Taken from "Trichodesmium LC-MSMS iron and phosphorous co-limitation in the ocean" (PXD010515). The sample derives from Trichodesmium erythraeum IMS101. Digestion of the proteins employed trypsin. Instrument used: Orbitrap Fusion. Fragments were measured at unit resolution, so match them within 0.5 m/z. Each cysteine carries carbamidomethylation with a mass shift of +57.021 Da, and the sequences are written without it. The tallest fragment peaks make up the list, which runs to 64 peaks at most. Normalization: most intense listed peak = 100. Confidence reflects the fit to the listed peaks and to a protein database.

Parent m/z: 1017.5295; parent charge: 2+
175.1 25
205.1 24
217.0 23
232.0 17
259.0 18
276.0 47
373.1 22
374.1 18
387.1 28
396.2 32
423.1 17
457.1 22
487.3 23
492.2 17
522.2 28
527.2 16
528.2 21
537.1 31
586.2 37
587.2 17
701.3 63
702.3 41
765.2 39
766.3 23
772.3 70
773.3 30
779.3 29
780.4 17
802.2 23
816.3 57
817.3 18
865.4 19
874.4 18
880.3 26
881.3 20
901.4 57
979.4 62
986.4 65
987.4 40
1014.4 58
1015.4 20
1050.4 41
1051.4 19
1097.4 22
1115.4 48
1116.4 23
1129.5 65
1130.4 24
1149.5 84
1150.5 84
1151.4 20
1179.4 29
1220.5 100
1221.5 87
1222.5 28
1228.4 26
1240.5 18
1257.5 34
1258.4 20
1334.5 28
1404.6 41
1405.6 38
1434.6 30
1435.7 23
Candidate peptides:
#1 VTSPGGTTIAGIAELESAGFR, probability 0.90
Theoretical neutral mass: 2033.0429 Da
Precursor mass error: +0.7 ppm
Share of listed intensity explained: 25%
Cleavages seen: 8 of 20
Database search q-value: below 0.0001
Protein: Pyrroline-5-carboxylate reductase (proC, Q10V93)
Protein positions: 235-255
Neutral mass: 2033.044 Da
Order not shown by the fragments: V1-T7, G11-I12, A13-E14, L15-E16, S17-F20
Fragment assignments:
175.1 → y1+
537.1 → y5+
701.3 → b8+
779.3 → y7+
780.4 → y7+ iso1
979.4 → y9+
1149.5 → y11+
1220.5 → y12+
1221.5 → y12+ iso1
1434.6 → y14+
1435.7 → y14+ iso1